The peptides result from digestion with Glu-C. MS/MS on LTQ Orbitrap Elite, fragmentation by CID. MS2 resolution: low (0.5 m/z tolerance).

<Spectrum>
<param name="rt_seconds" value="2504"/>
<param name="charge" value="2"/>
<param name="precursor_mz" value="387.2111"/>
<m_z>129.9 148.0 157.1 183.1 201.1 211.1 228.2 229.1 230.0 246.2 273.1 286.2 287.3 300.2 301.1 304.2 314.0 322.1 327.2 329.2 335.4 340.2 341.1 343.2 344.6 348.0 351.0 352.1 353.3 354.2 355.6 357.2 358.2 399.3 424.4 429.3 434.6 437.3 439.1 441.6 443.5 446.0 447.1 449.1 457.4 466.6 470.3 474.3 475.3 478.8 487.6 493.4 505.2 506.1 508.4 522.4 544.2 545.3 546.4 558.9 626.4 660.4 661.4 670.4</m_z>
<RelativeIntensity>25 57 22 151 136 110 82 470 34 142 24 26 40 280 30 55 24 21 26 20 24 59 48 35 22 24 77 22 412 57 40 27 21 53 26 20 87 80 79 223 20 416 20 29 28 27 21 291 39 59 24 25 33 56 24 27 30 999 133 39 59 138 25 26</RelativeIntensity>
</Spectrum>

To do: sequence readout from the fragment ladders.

From precursor m/z 387.2111 and charge 2+, the neutral mass comes to 772.408 Da.

y ladder from the C-terminus, baseline water + proton = 19.018:
y1 148.0: +129.0 = E
y2 304.2: +156.2 = R
y4 474.3: +170.1 = possibly A + V, or G + L/I
y5 545.3: +71.0 = A
y6 660.4: +115.1 = D
End of the y ladder to MH+: 113.0 = L/I

With a proton (1.007) as the starting point, the b ladder from the N-terminus reads:
b2 229.1: +228.1 = possibly D + L/I, or E + V, or M + P, or N + N
b3 300.2: +71.1 = A
b4 399.3: +99.1 = V
b5 470.3: +71.0 = A
b6 626.4: +156.1 = R
From the final b ion to the whole peptide (MH+ minus water): 129.0 = E

matched_peptide = LDAVARE; calculated_mass = 772.408 Da. The masses do not tell L from I, so that choice is not read from the ladders.

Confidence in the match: 0.99
Matched peaks: [(148.0, "y1"), (201.1, "a2"), (211.1, "b2-18"), (229.1, "b2"), (286.2, "y2-18"), (300.2, "b3"), (304.2, "y2"), (357.2, "y3-18"), (399.3, "b4"), (470.3, "b5"), (474.3, "y4"), (475.3, "y4 M+1"), (545.3, "y5"), (546.4, "y5 M+1"), (626.4, "b6"), (660.4, "y6"), (661.4, "y6 M+1")]